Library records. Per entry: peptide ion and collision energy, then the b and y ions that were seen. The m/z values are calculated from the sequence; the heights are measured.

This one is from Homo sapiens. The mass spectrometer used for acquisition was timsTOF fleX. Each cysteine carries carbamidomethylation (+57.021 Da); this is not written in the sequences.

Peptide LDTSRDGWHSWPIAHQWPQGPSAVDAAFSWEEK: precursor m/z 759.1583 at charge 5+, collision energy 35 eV
276.155/187 <y2>, 405.198/193 <y3>, 413.193/106 <y6 2+>, 417.198/133 <b4>, 484.230/72 <y8 2+>
534.747/154 <b9 2+>, 541.743/141 <y9 2+>, 578.263/372 <b10 2+>, 591.277/399 <y4>, 671.302/131 <b11 2+>
678.309/1000 <y5>, 688.326/98 <b6>, 718.838/196 <y13 2+>, 747.349/129 <y14 2+>, 776.371/116 <b13 2+>
811.378/214 <y15 2+>, 811.889/133 <b14 2+>, 825.378/794 <y6>, 880.419/116 <b15 2+>, 896.415/717 <y7>
931.427/172 <b8>, 944.448/39 <b16 2+>, 952.944/110 <y17 2+>, 967.452/239 <y8>, 1037.488/309 <b17 2+>
1068.486/36 <b9>, 1082.479/470 <y9>, 1085.503/142 <y19 2+>, 1150.043/260 <b19 2+>, 1155.518/88 <b10>
1178.554/131 <b20 2+>, 1181.547/83 <y10>, 1270.596/118 <b22 2+>, 1306.115/82 <b23 2+>, 1339.616/31 <y12>

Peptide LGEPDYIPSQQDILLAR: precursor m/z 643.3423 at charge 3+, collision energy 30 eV
300.155/490 <b3>, 359.240/1000 <y3>, 472.324/406 <y4>, 478.780/371 <y8 2+>, 512.235/91 <b5>
570.822/874 <y10 2+>, 585.408/706 <y5>, 627.364/602 <y11 2+>, 675.298/581 <b6>, 700.435/769 <y6>
788.383/594 <b7>, 814.936/420 <y14 2+>, 828.494/476 <y7>, 885.435/238 <b8>, 956.552/392 <y8>
972.467/343 <b9>, 1043.584/287 <y9>, 1100.526/350 <b10>, 1140.637/322 <y10>

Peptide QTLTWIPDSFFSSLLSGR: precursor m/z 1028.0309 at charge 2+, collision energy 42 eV
319.172/505 <y3>, 432.257/1000 <y4>, 444.245/811 <b4>, 630.325/442 <b5>, 632.373/979 <y6>
719.405/453 <y7>, 743.409/800 <b6>, 840.461/495 <b7>, 1042.520/116 <b9>, 1215.600/631 <y11>
1312.653/263 <y12>

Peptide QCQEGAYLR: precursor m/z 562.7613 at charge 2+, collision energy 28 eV
288.203/677 <y2>, 289.096/1000 <b2>, 451.266/545 <y3>, 522.303/869 <y4>, 579.325/959 <y5>
708.367/758 <y6>, 836.426/333 <y7>, 996.457/556 <y8>

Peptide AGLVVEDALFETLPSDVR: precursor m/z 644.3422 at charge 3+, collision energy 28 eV
274.187/373 <y2>, 287.153/468 <y5 2+>, 341.218/218 <b4>, 343.695/482 <y6 2+>, 389.214/563 <y3>
440.287/286 <b5>, 476.246/205 <y4>, 569.329/218 <b6>, 573.299/1000 <y5>, 588.817/577 <y10 2+>
684.356/300 <b7>, 686.383/268 <y6>, 746.370/205 <y13 2+>, 755.393/209 <b8>, 787.431/300 <y7>
845.438/250 <y15 2+>, 868.477/259 <b9>, 916.473/509 <y8>, 1015.546/191 <b10>, 1063.542/132 <y9>
1144.589/195 <b11>, 1245.636/282 <b12>, 1247.663/241 <y11>, 1358.720/50 <b13>

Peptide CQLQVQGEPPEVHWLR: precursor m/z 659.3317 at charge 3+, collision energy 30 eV
289.096/1000 <b2>, 517.283/933 <y8 2+>, 530.239/514 <b4>, 629.308/705 <b5>, 723.878/562 <y12 2+>
787.907/628 <y13 2+>, 844.449/486 <y14 2+>, 908.479/105 <y15 2+>, 936.505/419 <y7>, 943.430/476 <b8>
1033.558/524 <y8>

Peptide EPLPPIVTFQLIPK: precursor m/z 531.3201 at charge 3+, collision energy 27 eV
244.166/1000 <y2>, 437.239/772 <b4>, 470.334/641 <y4>, 598.392/815 <y5>, 647.376/924 <b6>
745.461/750 <y6>, 746.445/946 <b7>, 846.508/750 <y7>, 945.577/554 <y8>

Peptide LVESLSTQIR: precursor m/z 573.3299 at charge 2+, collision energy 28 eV
213.160/349 <b2>, 288.203/336 <y2>, 342.202/143 <b3>, 416.262/271 <y3>, 429.234/150 <b4>
517.309/505 <y4>, 542.318/464 <b5>, 604.341/165 <y5>, 629.350/115 <b6>, 717.425/312 <y6>
804.457/885 <y7>, 933.500/1000 <y8>, 1032.568/274 <y9>

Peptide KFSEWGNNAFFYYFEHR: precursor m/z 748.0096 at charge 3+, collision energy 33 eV
312.178/657 <y2>, 363.203/371 <b3>, 376.180/476 <y5 2+>, 441.220/448 <y3>, 457.711/510 <y6 2+>
482.220/573 <b8 2+>, 492.245/469 <b4>, 517.738/1000 <b9 2+>, 531.246/979 <y7 2+>, 588.289/434 <y4>
591.272/657 <b10 2+>, 604.780/720 <y8 2+>, 664.807/692 <b11 2+>, 746.338/755 <b12 2+>, 751.352/413 <y5>
849.389/364 <b7>, 875.892/602 <y13 2+>, 914.416/469 <y6>, 963.432/776 <b8>, 983.929/399 <y15 2+>
1034.455/420 <b16 2+>, 1034.469/294 <b9>, 1057.463/665 <y16 2+>, 1061.484/958 <y7>, 1181.537/476 <b10>
1208.552/560 <y8>, 1328.606/231 <b11>

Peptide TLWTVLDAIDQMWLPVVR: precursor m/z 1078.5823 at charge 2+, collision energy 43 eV
401.218/277 <b3>, 470.309/618 <y4>, 502.266/295 <b4>, 583.393/1000 <y5>, 601.334/576 <b5>
714.419/341 <b6>, 769.472/313 <y6>, 829.445/207 <b7>, 900.483/258 <b8>, 900.512/442 <y7>
1013.567/290 <b9>, 1028.571/78 <y8>, 1128.594/184 <b10>, 1143.598/249 <y9>, 1256.652/452 <b11>
1256.682/659 <y10>, 1327.719/387 <y11>, 1387.693/101 <b12>, 1442.746/157 <y12>, 1555.830/143 <y13>
1573.772/161 <b13>, 1686.856/46 <b14>

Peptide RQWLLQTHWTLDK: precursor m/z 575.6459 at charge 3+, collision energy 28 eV
262.140/290 <y2>, 375.224/210 <y3>, 400.208/254 <y6 2+>, 450.732/234 <y7 2+>, 471.246/373 <b3>
476.271/266 <y4>, 532.293/266 <b8 2+>, 584.330/246 <b4>, 625.333/353 <b9 2+>, 662.351/266 <y5>
675.857/337 <b10 2+>, 697.414/302 <b5>, 732.399/270 <b11 2+>, 789.912/1000 <b12 2+>, 799.410/210 <y6>
825.473/242 <b6>, 900.457/202 <y7>, 926.521/182 <b7>, 1028.516/389 <y8>, 1063.580/163 <b8>
1350.707/190 <b10>

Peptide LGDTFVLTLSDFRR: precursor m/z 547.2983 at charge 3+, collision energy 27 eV
286.140/587 <b3>, 447.743/454 <y7 2+>, 478.288/400 <y3>, 504.285/508 <y8 2+>, 534.256/146 <b5>
553.819/683 <y9 2+>, 627.354/325 <y10 2+>, 677.878/592 <y11 2+>, 680.347/192 <y5>, 733.388/546 <b13 2+>
735.391/450 <y12 2+>, 763.902/1000 <y13 2+>, 960.540/229 <b9>